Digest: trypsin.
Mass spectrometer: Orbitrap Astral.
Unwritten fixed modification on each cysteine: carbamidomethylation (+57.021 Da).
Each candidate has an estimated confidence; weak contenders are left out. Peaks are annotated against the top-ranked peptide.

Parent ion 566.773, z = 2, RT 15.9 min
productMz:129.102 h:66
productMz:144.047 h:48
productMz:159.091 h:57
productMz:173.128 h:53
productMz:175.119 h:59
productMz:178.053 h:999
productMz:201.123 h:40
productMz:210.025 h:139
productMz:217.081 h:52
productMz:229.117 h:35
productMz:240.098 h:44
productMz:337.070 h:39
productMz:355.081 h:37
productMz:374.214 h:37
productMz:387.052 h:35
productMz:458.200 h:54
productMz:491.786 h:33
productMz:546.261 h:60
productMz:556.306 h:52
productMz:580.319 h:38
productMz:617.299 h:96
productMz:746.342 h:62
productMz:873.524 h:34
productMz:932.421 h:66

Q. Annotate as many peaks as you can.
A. 175.119 = y(1) | 374.214 = y(3) | 546.261 = y(5) | 617.299 = y(6) | 746.342 = y(7) | 932.421 = y(8) | 201.123 = b(2) | 458.200 = y(8)-NH3^2+ | 173.128 = a(2) | 159.091 = Imm-W

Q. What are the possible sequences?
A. VTWEAGDAQR
Match probability: 0.99

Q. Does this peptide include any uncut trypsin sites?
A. Missed cleavages: none.